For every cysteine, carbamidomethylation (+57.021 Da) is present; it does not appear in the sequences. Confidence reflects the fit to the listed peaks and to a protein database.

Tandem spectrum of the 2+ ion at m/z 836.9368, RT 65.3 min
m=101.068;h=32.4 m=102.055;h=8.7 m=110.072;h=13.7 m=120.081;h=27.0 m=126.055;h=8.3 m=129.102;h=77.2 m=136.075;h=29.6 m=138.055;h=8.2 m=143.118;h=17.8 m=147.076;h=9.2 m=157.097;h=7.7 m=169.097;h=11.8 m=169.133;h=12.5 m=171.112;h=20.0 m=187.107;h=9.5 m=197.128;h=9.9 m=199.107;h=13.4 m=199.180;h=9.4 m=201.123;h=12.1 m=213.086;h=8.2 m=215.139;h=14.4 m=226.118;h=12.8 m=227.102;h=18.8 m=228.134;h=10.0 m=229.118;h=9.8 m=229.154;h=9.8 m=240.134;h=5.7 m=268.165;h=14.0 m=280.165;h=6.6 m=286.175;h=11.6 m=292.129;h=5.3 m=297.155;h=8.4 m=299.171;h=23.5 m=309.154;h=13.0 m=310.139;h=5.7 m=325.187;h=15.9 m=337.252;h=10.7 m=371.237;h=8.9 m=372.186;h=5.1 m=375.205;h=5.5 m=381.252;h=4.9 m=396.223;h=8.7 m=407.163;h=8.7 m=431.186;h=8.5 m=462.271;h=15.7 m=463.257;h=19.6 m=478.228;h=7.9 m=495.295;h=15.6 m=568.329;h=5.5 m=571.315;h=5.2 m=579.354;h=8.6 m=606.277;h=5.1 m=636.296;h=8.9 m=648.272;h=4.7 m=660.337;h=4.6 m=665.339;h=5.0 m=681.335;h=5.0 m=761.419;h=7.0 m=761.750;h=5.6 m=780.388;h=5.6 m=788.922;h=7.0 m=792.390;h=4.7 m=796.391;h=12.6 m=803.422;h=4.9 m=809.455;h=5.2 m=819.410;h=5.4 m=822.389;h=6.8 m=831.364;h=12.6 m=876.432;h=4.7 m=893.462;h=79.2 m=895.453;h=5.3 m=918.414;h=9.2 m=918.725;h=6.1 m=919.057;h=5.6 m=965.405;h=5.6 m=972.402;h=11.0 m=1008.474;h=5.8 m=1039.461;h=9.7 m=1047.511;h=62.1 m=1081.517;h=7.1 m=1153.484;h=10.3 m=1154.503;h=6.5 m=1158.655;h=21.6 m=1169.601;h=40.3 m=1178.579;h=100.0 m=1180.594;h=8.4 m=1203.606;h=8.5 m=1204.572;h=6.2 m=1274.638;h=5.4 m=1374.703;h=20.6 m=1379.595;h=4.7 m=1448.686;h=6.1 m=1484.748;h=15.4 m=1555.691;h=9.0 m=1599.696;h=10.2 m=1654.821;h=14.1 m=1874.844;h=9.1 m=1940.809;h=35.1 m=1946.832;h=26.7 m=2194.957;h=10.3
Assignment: AVQPVPGMPPMPQAPR (probable)
Calculated mass: 1671.8589 Da
Backbone bonds with an ion: 6 of 15
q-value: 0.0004
Measured neutral mass: 1671.859 Da
Order not fixed by the main ion series: A1-V2, G7-M8, P9-R16
Ion assignments:
ion	m/z
a2	143.118
b2	171.112
internal-PQA	297.155
b3	299.171
internal-VQP	325.187
b4	396.223
b5	495.295
y8-NH3	876.432
y8	893.462
y10	1081.517
y11	1178.579
y13	1374.703

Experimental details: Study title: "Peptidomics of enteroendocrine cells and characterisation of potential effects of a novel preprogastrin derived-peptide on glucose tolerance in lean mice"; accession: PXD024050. The sample is from Mus musculus. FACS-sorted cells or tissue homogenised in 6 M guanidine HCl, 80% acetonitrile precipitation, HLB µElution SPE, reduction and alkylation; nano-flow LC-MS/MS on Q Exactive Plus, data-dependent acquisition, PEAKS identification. The workflow contained no protease digestion step.